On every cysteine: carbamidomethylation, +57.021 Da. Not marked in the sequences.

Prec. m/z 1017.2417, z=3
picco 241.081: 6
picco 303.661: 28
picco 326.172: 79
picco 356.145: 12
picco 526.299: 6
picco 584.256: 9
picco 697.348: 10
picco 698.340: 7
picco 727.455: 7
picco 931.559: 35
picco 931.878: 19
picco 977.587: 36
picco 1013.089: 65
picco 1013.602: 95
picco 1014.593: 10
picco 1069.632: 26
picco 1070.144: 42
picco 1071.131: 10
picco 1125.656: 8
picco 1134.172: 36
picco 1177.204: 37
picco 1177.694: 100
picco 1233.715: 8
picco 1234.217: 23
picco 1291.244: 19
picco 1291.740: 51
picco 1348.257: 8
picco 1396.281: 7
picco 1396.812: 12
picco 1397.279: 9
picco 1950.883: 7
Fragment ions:
| m/z | ion |
|---|---|
| 977.587 | y17++ |
| 1013.089 | y18++ +A |
| 1069.632 | y19++ +I |
| 1177.204 | y21++ +SQ |
| 1233.715 | y22++ +L |
| 1291.244 | y23++ +D |
| 1396.281 | y25++ +PI |
| 356.145 | b3 +(ac)-SEP |
| 584.256 | b5 +ID |
| 697.348 | b6 +L |
| 241.081 | b2-H2O |
| 326.172 | internal PID |
| 1234.217 | y22++ M+1 |
| 1291.740 | y23++ M+1 |
Assignment: (ac)-SEPIDLSQIAPTLKAEILAEALPYIRR, probable
Mods: acetylation on the N-terminus
Chemical formula: C138H229N35O42
Calculated mass: 3048.6859 Da
Mass error: +5.7 ppm
Share of listed intensity explained: 47%
Bond coverage: 8 of 26
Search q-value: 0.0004

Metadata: Source species: Burkholderia sp. H5.7(2011). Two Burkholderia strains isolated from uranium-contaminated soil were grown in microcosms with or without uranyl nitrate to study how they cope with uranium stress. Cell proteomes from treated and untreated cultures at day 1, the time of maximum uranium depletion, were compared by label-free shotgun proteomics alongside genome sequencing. Conditions of this sample: strain: SRS-46; genome: SAMN08567954; material: cells; treatment: uranyl nitrate; dose: 1000 µM uranium; time: 1 day; medium: 4 M medium with 0.04% yeast extract. The protease here was trypsin. Spectrometer: Q Exactive.